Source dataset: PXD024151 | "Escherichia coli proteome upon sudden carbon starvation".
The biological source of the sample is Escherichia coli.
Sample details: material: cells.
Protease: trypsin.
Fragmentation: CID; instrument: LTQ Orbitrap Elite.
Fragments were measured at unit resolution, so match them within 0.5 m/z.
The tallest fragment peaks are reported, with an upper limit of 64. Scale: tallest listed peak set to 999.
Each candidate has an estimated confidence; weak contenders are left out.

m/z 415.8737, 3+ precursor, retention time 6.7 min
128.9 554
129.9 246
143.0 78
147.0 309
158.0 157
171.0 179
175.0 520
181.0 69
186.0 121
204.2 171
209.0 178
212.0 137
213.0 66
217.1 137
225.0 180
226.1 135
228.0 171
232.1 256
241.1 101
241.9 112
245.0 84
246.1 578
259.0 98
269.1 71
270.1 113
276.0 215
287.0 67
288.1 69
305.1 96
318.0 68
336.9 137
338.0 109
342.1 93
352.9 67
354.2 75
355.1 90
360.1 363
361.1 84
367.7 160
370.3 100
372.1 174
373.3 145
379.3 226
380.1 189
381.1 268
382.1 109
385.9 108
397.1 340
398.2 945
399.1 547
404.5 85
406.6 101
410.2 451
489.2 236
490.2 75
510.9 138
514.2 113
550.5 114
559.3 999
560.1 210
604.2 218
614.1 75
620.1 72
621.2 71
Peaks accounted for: 175.0 y1, 232.1 y2, 360.1 y3, 489.2 y4, 604.2 y5, 510.9 y9(2+), 559.3 y10(2+), 514.2 b5, 379.3 b7(2+), 158.0 y1-NH3, 342.1 y3-H2O, 410.2 parent-H2O(3+), 361.1 y3 iso1, 490.2 y4 iso1
Candidate: KPNACKDEQGR
ID confidence: very high, 99%
Modifications: none | Elemental formula: C49H84N18O18S | Calculated monoisotopic mass: 1244.5932 Da | Share of listed intensity explained: 31% | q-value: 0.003 | Organism: Escherichia coli | Measured neutral mass: 1244.599 Da